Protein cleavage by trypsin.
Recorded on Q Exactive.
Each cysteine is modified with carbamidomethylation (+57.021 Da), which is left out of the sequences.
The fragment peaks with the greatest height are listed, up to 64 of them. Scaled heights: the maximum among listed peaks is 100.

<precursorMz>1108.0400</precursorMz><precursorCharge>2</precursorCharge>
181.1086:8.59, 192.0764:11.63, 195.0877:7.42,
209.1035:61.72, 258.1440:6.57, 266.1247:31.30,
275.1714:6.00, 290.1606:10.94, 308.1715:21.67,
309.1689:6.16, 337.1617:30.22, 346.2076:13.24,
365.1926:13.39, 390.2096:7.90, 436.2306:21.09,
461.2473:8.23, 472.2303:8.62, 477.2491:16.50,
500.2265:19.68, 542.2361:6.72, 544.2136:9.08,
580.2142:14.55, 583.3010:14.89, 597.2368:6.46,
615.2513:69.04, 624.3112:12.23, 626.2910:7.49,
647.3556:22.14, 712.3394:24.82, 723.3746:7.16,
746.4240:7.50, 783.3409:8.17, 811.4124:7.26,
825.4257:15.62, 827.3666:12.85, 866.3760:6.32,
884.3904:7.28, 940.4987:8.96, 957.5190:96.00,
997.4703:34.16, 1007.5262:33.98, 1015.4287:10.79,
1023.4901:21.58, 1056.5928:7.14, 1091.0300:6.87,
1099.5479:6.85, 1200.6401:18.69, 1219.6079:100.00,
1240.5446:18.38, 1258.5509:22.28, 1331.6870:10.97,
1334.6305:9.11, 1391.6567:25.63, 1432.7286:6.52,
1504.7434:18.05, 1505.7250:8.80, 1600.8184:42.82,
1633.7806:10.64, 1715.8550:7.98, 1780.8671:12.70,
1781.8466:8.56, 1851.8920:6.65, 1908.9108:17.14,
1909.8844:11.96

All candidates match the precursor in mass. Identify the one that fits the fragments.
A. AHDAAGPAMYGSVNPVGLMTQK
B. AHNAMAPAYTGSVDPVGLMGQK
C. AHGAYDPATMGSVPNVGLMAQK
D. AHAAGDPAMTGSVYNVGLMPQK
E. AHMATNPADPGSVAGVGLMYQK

C
A count of matched b and y ions gives 2 for A, 2 for B, 21 for C, 2 for D and 2 for E.

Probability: 99%
What each peak is: 181.1086 -> a2+, 195.0877 -> int. HG, 209.1035 -> b2+, 258.1440 -> y2-NH3+, 266.1247 -> b3+, 275.1714 -> y2+, 309.1689 -> a4+, 337.1617 -> b4+, 346.2076 -> y3+, 472.2303 -> a5+, 477.2491 -> y4+, 500.2265 -> b5+, 597.2368 -> b6-H2O+, 615.2513 -> b6+, 647.3556 -> y6+, 746.4240 -> y7+, 783.3409 -> b8+, 866.3760 -> b9-H2O+, 884.3904 -> b9+, 940.4987 -> y9-NH3+, 957.5190 -> y9+, 1015.4287 -> b10+, 1056.5928 -> y10+, 1200.6401 -> y12+, 1240.5446 -> b13-H2O+, 1258.5509 -> b13+, 1331.6870 -> y13+, 1432.7286 -> y14+, 1600.8184 -> y16+, 1715.8550 -> y17+